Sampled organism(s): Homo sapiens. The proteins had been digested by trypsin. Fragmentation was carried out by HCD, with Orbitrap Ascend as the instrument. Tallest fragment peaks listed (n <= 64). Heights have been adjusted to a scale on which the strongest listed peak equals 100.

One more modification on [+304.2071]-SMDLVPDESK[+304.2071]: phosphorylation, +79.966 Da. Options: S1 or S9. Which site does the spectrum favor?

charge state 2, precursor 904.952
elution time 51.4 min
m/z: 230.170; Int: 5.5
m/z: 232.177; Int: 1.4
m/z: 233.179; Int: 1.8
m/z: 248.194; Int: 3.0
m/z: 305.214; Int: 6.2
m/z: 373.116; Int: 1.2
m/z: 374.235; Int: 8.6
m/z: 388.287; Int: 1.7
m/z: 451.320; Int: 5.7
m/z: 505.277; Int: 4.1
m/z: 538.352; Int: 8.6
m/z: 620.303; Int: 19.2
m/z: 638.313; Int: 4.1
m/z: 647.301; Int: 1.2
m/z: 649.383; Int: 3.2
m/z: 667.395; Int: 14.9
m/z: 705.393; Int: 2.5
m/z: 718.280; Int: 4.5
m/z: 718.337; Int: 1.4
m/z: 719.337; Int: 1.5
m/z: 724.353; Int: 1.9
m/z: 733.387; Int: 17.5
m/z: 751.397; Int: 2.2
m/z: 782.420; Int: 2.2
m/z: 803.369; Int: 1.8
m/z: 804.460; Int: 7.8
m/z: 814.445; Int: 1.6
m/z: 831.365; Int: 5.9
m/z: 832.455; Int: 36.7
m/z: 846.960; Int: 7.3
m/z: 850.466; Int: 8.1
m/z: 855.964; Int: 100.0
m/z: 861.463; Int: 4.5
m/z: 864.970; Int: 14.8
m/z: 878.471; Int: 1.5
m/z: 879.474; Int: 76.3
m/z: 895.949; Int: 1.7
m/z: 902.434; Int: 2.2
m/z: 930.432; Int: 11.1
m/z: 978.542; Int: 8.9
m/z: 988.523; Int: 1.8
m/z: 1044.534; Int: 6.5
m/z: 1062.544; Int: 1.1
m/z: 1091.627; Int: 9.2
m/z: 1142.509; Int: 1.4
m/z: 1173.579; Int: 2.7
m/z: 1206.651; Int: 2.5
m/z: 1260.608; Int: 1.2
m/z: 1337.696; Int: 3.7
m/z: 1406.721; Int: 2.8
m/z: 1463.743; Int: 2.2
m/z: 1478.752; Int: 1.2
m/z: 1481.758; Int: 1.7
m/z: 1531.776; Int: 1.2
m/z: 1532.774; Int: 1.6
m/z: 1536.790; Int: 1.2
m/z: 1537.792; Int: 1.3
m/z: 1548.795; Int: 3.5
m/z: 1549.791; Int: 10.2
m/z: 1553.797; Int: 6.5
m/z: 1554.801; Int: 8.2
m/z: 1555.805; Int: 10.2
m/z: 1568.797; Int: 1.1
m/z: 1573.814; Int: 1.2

Modification at S1 explains y3 at 667.395, y5 at 879.474 and b5 at 930.432; modification at S9 does not. site: S1 | peptide: [+304.2071]-S[+79.9663]MDLVPDESK[+304.2071].

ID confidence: 0.99
Matched peaks: y1 (451.320), y2 (538.352), y3 (667.395), y4 (782.420), y5 (879.474), y6 (978.542), y7 (1091.627), y8 (1206.651), y9 (1337.696), b3 (718.280), b4 (831.365), b5 (930.432), b7 (1142.509), y3-H2O (649.383), y5-H2O (861.463), b2-H3PO4 (505.277), b3-H3PO4 (620.303), b4-H3PO4 (733.387), b5-H3PO4 (832.455), b7-H3PO4 (1044.534), b8-H3PO4 (1173.579), b9-H3PO4 (1260.608), a4 (803.369), a5 (902.434), precursor-H3PO4++ (855.964), precursor-H2O++ (895.949), tag ion (305.214)